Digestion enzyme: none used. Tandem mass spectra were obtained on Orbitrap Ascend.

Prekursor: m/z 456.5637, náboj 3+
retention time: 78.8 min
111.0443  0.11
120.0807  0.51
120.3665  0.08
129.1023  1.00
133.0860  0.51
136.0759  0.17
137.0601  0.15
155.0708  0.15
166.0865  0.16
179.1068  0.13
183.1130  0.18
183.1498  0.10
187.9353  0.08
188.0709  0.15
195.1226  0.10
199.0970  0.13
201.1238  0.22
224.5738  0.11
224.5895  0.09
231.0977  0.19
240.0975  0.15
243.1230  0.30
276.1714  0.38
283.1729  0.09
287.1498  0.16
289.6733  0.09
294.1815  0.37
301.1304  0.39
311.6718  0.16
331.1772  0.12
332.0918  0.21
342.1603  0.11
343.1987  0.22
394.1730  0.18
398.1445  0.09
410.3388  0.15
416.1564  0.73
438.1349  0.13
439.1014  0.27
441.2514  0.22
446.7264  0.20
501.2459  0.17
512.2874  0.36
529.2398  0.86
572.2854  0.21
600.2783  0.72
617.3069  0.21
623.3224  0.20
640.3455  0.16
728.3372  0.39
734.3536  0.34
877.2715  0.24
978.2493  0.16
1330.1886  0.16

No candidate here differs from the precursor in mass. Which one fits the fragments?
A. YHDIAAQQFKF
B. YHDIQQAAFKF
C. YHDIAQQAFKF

Option C. Series b and y, matched ions: 7 for A, 7 for B and 10 for C.

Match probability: 99%
Identified fragments: 166.0865 y1+, 294.1815 y2+, 441.2514 y3+, 512.2874 y4+, 640.3455 y5+, 301.1304 b2+, 416.1564 b3+, 529.2398 b4+, 600.2783 b5+, 728.3372 b6+, 276.1714 y2-H2O+, 623.3224 y5-NH3+, 398.1445 b3-H2O+, 501.2459 a4+, 572.2854 a5+, 120.0807 F immonium, 136.0759 Y immonium